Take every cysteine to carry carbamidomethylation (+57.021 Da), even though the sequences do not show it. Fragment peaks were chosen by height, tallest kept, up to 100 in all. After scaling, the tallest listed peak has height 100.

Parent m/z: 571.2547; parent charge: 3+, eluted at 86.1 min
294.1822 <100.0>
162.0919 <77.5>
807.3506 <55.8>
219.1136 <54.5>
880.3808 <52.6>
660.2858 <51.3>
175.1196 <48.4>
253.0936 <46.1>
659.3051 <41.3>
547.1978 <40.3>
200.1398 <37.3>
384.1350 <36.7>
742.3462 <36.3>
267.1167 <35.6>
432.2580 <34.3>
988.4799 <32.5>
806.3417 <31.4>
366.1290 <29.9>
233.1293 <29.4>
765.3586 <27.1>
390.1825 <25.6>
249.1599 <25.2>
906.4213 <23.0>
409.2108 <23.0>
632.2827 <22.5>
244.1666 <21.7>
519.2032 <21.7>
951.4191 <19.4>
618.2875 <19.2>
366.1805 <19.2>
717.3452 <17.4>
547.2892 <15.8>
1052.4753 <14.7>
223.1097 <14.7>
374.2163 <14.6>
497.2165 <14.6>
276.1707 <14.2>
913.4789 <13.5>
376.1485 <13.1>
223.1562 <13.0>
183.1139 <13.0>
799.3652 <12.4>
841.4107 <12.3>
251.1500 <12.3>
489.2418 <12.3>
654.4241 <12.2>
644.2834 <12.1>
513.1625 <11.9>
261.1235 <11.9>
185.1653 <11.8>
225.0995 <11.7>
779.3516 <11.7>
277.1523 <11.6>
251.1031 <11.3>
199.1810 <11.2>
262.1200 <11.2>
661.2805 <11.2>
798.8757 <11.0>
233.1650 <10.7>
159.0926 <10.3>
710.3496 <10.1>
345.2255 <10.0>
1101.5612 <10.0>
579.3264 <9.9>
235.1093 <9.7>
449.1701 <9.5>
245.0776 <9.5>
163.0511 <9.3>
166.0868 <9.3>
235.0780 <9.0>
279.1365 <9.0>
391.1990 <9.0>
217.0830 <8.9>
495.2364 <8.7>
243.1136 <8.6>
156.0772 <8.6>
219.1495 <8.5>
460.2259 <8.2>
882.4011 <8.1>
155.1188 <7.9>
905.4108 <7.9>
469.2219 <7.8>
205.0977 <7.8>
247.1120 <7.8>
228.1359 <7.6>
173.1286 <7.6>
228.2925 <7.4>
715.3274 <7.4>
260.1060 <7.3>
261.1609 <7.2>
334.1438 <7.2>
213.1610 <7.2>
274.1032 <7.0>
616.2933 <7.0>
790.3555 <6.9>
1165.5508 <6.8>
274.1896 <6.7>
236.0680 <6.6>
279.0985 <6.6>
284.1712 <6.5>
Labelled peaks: {"y2": 294.1822, "y3": 409.2108, "y5": 659.3051, "y6": 806.3417, "y7": 905.4108, "y8": 1052.4753, "b4": 547.1978, "b4^2": 274.1032, "b5": 660.2858, "b6": 807.3506, "b7": 906.4213, "y2-H2O": 276.1707, "y2-NH3": 277.1523, "y3-H2O": 391.1990, "y6-CH4SO": 742.3462, "y7-CH4SO": 841.4107, "y8-CH4SO": 988.4799, "y9-CH4SO": 1101.5612, "a2": 267.1167, "a4": 519.2032, "a6": 779.3516, "int(VM[Oxidation]S)": 334.1438, "int(SYD)": 366.1290, "int(DHI)": 366.1805, "int(MDH)": 384.1350, "int(MDHI)": 497.2165}
Candidates, best first: {"YMDHIFVM[Oxidation]SYDFK": "99%"}
PTMs: oxidation on M8
Molecular formula: C80H110N16O22S2
Error: +0.0 ppm
Explained intensity: 38%
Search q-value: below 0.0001
Observed mass: 1710.742 Da
Order not shown by the fragments: Y1-H4, S9-Y10, F12-K13

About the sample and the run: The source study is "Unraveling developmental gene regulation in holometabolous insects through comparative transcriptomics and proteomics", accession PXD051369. Sample source (organism): Bombyx mori. Experimental condition: material: whole animal; time: pupa, day 3 post-pupation; stage: pupa. Peptides were generated by digestion with trypsin. These are HCD spectra acquired on Orbitrap Exploris 480.